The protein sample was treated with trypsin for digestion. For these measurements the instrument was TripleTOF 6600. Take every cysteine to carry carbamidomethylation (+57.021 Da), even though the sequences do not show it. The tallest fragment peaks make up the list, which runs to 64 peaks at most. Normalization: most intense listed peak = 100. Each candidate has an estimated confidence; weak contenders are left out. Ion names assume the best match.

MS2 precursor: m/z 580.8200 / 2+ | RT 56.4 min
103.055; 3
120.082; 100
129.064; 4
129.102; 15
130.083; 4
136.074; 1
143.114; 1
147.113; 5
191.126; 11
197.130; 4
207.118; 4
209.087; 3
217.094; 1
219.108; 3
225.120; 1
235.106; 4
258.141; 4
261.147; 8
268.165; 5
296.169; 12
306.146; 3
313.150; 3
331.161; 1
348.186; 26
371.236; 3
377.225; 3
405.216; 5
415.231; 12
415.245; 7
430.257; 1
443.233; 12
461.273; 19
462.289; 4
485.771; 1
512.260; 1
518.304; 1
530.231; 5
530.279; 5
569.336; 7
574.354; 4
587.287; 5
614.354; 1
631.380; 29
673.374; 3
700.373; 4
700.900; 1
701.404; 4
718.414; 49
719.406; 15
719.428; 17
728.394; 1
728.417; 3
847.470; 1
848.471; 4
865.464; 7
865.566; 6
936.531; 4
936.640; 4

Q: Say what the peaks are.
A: 147.113 y1, 261.147 y2, 348.186 y3, 461.273 y4, 574.354 y5, 631.380 y6, 718.414 y7, 865.464 y8, 936.531 y9, 225.120 b2, 296.169 b3, 443.233 b4, 530.279 b5, 587.287 b6, 700.373 b7, 129.102 y1-18, 130.083 y1-17, 331.161 y3-17, 614.354 y6-17, 701.404 y7-17, 847.470 y8-18, 848.471 y8-17, 207.118 b2-18, 512.260 b5-18, 197.130 a2, 268.165 a3, 415.231 a4, 217.094 int FS-18, 235.106 int FS, 258.141 int SGI, 306.146 int AFS, 371.236 int SGIL, 405.216 int FSGI, 120.082 F immonium, 719.406 y7 isotope, 719.428 y7 isotope

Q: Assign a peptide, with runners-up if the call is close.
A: (pyro)-QIAFSGILSNK (very strong, 99%)

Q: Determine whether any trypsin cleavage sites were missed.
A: The peptide contains none.

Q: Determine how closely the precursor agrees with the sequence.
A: Referenced to the computed m/z of 580.8191, the error is +1.5 ppm.

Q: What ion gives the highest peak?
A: Ion: F immonium. m/z: 120.082. Corresponds to the immonium ion of phenylalanine.